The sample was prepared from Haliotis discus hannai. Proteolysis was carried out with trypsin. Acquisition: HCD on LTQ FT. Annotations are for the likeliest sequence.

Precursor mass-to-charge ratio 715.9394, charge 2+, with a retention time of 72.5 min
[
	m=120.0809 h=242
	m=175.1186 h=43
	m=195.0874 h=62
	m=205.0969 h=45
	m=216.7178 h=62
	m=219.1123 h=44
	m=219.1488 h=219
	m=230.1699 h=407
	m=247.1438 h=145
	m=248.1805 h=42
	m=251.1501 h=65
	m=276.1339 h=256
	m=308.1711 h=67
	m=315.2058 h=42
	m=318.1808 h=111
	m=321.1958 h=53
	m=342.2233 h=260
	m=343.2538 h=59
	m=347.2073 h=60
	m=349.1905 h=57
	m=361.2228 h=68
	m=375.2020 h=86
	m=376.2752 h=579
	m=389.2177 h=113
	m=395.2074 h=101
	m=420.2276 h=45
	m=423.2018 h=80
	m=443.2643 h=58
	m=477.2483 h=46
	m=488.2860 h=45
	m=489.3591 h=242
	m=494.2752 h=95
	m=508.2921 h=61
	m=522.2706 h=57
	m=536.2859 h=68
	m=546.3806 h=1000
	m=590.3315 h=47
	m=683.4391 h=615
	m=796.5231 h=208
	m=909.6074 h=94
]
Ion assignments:
376.2752  y1 +K[TMT6plex]
489.3591  y2 +I
546.3806  y3 +G
683.4391  y4 +H
796.5231  y5 +L
909.6074  y6 +L
247.1438  b2 +VF
318.1808  b3 +A
375.2020  b4 +G
522.2706  b5 +F
219.1488  a2
347.2073  a4
494.2752  a5
195.0874  int. HG
205.0969  int. GF
219.1123  int. FA
251.1501  int. LH
276.1339  int. FAG
308.1711  int. LHG
389.2177  int. AGFL
423.2018  int. FAGF
120.0809  F immonium
230.1699  whole tag
Sequences that fit:
1) VFAGFLLHGIK[TMT6plex] - confident, 99%
Mods: a TMT 6/10/11-plex tag on K11
Formula: C68[13C]4H112N15[15N]O14
Calculated mass: 1429.8648 Da
Mass error: -0.4 ppm
Explained intensity: 81%
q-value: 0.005
Protein: Hemocyanin type 2 (A0A7R6MNQ8)
Observed mass: 1429.864 Da